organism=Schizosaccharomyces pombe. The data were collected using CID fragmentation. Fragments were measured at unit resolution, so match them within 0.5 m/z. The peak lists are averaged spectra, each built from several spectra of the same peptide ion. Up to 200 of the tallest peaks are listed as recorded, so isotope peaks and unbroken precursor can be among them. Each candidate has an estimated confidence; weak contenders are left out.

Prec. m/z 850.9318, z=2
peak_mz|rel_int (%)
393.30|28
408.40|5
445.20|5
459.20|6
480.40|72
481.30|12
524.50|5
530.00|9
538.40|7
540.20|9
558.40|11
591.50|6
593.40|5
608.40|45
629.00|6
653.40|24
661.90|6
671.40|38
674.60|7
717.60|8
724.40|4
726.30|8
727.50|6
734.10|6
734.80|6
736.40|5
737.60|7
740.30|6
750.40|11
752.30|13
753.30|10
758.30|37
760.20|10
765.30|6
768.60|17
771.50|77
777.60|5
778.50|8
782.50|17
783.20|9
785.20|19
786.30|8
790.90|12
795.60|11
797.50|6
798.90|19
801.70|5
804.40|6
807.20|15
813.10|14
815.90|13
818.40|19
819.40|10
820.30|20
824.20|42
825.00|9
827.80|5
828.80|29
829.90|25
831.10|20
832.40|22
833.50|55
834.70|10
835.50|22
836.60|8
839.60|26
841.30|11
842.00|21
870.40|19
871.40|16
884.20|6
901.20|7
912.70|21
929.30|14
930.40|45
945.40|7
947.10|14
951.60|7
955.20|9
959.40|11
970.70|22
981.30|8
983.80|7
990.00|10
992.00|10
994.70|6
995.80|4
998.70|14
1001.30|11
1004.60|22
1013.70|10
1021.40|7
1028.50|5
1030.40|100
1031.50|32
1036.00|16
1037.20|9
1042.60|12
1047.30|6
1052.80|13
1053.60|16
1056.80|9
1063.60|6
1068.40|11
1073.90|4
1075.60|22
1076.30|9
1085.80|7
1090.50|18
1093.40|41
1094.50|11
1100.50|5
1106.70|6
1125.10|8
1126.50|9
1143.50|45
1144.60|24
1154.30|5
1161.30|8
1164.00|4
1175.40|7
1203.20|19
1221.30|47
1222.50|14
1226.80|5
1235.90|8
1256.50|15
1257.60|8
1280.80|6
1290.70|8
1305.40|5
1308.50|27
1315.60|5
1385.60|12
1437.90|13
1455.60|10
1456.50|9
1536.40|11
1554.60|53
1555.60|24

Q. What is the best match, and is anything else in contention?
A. DTVELLC(cam)VYQSFVK, probability 99%

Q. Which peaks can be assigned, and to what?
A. y3 (393.30), y4 (480.40), y5 (608.40), y6 (771.50), y7 (870.40), y8 (1030.40), y9 (1143.50), y10 (1256.50), y11 (1385.60), b4 (445.20), b5 (558.40), b6 (671.40), b8 (930.40), b9 (1093.40), b10 (1221.30), b11 (1308.50), b12 (1455.60), b13 (1554.60), y9-17 (1126.50), b5-18 (540.20), b6-18 (653.40), p-18^2 (842.00), y4 iso1 (481.30), y8 iso1 (1031.50), b9 iso1 (1094.50), y9 iso1 (1144.60), b10 iso1 (1222.50), y10 iso1 (1257.60), b12 iso1 (1456.50), b13 iso1 (1555.60)